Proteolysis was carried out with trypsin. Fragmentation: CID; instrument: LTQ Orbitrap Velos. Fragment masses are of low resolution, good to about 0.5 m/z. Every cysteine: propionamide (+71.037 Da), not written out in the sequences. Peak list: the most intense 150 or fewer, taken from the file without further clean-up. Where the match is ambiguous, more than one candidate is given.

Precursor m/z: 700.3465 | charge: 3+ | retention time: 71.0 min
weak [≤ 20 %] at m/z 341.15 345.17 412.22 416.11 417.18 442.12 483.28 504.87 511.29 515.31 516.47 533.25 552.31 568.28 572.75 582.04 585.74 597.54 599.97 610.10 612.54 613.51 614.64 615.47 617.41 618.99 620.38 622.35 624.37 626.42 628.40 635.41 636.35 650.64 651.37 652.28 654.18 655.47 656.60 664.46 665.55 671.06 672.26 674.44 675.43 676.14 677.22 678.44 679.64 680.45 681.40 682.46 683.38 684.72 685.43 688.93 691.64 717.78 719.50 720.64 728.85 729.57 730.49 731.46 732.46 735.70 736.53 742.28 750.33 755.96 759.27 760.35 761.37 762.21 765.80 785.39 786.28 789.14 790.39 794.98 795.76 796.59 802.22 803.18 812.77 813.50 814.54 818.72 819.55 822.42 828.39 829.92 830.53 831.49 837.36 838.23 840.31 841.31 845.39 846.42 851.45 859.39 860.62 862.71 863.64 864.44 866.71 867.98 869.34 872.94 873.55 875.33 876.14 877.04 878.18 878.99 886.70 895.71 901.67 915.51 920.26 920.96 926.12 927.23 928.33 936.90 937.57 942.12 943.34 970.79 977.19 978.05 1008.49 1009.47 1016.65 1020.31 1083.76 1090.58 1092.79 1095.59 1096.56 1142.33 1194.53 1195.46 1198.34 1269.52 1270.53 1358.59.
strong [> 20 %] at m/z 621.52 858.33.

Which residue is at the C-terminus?
K, lysine.

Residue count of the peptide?
18 residues.

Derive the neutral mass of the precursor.
Neutral mass = 3 × (m/z − 1.00728) = 2098.018 Da.

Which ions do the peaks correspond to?
621.52 y12 2+ | 858.33 b6 | 731.46 y7 | 859.39 b6 M+1 | 671.06 y13 2+ | 977.19 b17 2+ | 684.72 b11 2+ | 635.41 b10 2+ | 759.27 b5 | 830.53 y8 | 732.46 y7 M+1 | 736.53 y14 2+ | 1269.52 b10 | 674.44 y6 | 831.49 y8 M+1 | 760.35 b5 M+1 | 1270.53 b10 M+1

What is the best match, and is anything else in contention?
YYDWMVPQDAVGDSVLIK
Conf.: confident, 99%

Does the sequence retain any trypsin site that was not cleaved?
No.